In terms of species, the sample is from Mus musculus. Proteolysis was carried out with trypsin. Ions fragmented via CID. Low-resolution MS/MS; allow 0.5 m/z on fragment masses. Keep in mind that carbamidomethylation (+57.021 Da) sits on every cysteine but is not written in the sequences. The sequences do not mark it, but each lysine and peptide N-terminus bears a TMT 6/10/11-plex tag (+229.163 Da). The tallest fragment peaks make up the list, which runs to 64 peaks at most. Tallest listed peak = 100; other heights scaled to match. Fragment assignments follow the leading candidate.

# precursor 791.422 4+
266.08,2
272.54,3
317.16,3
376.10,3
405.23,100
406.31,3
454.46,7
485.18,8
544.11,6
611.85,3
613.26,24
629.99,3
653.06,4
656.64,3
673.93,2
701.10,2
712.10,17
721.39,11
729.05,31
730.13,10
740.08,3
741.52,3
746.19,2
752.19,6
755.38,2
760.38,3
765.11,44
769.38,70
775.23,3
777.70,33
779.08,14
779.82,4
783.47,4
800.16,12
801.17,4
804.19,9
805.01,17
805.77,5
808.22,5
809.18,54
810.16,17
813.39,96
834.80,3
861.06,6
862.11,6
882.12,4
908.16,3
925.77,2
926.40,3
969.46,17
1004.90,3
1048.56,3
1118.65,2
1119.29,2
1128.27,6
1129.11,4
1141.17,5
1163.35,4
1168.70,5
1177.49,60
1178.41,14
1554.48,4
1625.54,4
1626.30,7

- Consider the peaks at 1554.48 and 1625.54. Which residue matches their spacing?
  The gap is 71.06, which matches alanine (A), residue mass 71.04.

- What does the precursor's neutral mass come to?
  Take the m/z, subtract 1.00728, multiply what remains by 4, and you get 3161.659 Da.

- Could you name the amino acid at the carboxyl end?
  Lysine, written K.

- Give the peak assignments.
  376.10 y1
544.11 y3
272.54 y3^2+
712.10 y5
809.18 y6
405.23 y6^2+
805.01 y15^2+
925.77 y17^2+
1004.90 y19^2+
1141.17 y22^2+
317.16 b1
485.18 b3
653.06 b5
613.26 b12^2+
1554.48 b15
777.70 b15^2+
1625.54 b16
813.39 b16^2+
1177.49 b24^2+
1048.56 y9-H2O
804.19 b16-H2O^2+
721.39 b14^2+ or y13^2+
769.38 y14^2+ or b15-H2O^2+
969.46 b9 or y18^2+
810.16 y6 M+1

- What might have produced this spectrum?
  SPAPATGASGQASELAPSTADSAVPPAPAK (confidence 99%)

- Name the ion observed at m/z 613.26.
  What appears at m/z 613.26 is b12^2+, namely the first 12 residues (SPAPATGASGQA), charge 2+.

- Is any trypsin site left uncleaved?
  Missed cleavages: none.